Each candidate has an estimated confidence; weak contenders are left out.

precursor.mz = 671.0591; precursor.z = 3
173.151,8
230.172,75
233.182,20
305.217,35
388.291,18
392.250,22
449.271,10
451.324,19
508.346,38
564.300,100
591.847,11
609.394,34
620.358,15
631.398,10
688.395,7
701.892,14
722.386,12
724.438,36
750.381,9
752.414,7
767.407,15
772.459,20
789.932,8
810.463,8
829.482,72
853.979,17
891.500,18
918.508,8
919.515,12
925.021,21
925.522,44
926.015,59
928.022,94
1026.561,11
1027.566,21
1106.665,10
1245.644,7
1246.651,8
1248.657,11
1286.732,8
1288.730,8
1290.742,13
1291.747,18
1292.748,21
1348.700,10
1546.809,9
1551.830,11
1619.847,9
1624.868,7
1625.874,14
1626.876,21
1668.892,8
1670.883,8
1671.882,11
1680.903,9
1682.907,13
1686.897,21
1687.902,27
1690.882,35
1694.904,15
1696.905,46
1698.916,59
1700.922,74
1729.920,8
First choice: [TMTpro]-SGDWK[TMTpro]GYTGK[TMTpro]
How sure: confident, 99%
Mods: a TMTpro tag on the N-terminus, a TMTpro tag on K5 and a TMTpro tag on K10; Molecular formula: C73[13C]21H146N16[15N]6O25; Calculated monoisotopic mass: 2010.1356 Da; Error: +9.9 ppm; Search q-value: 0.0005; Observed mass: 2010.155 Da
Annotation: 305.217 [cleaved tag], 392.250 [b1], 449.271 [b2], 451.324 [y1], 508.346 [y2], 564.300 [b3], 591.847 [b5 2+], 609.394 [y3], 620.358 [b6 2+], 631.398 [y6 2+], 701.892 [b7 2+], 722.386 [a4], 724.438 [y7 2+], 750.381 [b4], 752.414 [b8 2+], 772.459 [y4], 810.463 [y9 2+], 829.482 [y5]

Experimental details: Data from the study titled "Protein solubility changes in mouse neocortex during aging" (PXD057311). Sample organism: Mus musculus. Conditions of this sample: run type: fraction series; material: neocortex; fraction: basic pH fraction 20. The protein sample was treated with trypsin for digestion. Acquired on Orbitrap Exploris 480 with HCD.